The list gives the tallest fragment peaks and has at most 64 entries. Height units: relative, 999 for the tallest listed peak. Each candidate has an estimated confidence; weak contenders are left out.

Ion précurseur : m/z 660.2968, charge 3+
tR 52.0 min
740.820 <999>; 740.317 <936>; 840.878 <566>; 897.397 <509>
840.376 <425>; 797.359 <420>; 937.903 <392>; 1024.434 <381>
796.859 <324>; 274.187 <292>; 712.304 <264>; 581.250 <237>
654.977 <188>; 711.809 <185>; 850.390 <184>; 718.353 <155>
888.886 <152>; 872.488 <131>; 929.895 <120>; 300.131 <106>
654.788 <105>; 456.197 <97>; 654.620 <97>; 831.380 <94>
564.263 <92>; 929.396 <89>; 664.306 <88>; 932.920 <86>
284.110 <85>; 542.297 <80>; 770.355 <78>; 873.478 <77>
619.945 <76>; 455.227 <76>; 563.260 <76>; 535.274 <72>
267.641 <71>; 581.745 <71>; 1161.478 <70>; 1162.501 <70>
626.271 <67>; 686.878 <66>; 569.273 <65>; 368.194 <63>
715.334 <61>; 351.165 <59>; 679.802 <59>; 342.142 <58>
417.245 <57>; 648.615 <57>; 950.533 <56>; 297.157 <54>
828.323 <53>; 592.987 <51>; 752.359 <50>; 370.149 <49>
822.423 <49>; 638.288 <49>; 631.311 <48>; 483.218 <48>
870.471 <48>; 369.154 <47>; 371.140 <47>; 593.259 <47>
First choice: NANSLGGGFHC[+71.0371]WTC[+71.0371]DVR 99%
Elemental formula: C83H123N27O26S2 | Calculated monoisotopic mass: 1977.8574 Da | Precursor mass error: +5.6 ppm | Matched intensity: 65% | Protein match: Glycine amidinotransferase, mitochondrial (GATM, P50440) | Residues the ladder does not order: C14-D15, V16-R17
Labelled peaks:
274.187 y2
563.260 y4
664.306 y5
850.390 y6
1024.434 y7
1161.478 y8
581.250 y8^2
654.788 y9^2
711.809 y11^2
740.317 y12^2
796.859 y13^2
840.376 y14^2
897.397 y15^2
932.920 y16^2
300.131 b3
831.380 y14-H2O^2
888.886 y15-NH3^2
369.154 b4-H2O
483.218 b5-NH3
654.620 precursor-NH3^3
740.820 y12^2 M+1
797.359 y13^2 M+1
840.878 y14^2 M+1

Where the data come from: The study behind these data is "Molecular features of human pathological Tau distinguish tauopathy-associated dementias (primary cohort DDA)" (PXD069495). Sample origin: Homo sapiens. Recorded for this sample: material: cerebral cortex; clinical group: Alzheimer disease; extract: sarkosyl-insoluble fraction. The protein sample was treated with trypsin for digestion. Instrument = timsTOF Pro.